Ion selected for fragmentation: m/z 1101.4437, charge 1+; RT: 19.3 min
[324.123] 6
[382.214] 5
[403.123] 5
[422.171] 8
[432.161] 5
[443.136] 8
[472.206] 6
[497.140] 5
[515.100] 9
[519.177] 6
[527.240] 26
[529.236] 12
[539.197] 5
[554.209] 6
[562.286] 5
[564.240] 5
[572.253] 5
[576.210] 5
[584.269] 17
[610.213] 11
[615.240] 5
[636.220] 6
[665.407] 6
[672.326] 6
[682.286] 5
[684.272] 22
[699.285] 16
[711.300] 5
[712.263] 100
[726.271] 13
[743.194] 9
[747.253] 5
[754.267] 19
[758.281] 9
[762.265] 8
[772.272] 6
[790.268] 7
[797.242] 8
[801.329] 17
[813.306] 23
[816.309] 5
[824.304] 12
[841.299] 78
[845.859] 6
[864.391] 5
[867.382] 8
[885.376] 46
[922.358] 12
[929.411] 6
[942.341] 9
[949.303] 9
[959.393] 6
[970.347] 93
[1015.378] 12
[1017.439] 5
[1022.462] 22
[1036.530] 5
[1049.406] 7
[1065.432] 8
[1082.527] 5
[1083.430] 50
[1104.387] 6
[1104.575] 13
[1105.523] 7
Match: SEWDGHEEL (prob. 99%)
Modifications: none
Calculated mass: 1100.4411 Da
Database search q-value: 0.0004
Protein: Bridging integrator 2 (BIN2, Q9UBW5)
Precursor neutral mass: 1100.436 Da
Residues whose order the peaks leave open: S1-E2
Annotation: b6 at 712.263, b8 at 970.347, b7 at 841.299, precursor-18 at 1083.430, y7 at 885.376, y4 at 527.240, a7 at 813.306, a6 at 684.272, y5 at 584.269, y6 at 699.285, a8 at 942.341, y7-18 at 867.382, int GHE at 324.123

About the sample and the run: The sample was obtained from Homo sapiens. The peptides were measured without protease digestion. The spectra were recorded on Bruker Daltonics timsTOF series.